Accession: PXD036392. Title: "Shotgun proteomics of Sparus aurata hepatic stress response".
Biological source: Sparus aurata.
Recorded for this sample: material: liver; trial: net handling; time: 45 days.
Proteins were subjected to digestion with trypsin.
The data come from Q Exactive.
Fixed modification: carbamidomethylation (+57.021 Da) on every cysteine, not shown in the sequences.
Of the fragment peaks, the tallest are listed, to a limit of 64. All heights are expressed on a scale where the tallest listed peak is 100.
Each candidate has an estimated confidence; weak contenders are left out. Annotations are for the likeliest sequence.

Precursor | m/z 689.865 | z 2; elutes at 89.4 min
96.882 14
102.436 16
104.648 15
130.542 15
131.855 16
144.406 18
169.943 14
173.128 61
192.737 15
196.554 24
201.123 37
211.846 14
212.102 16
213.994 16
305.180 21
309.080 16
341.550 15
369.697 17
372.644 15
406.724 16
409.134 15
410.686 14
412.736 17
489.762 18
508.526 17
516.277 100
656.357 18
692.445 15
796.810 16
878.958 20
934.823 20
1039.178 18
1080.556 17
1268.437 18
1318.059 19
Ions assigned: y3 at 305.18 | y5 at 516.28 | b2 at 201.12 | a2 at 173.13
Top candidate: LSLDTSFVPNTGK (confidence 90%)
Modified residues: none; Elemental formula: C61H99N15O21; Monoisotopic mass: 1377.7140 Da; Bonds covered: 3 of 12; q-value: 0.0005; Protein match: Non-selective voltage-gated ion channel VDAC3 (vdac3, A0A671YLA6); Species: Sparus aurata; Residues whose order the peaks leave open: L1-S2, L3-V8, P9-N10, T11-K13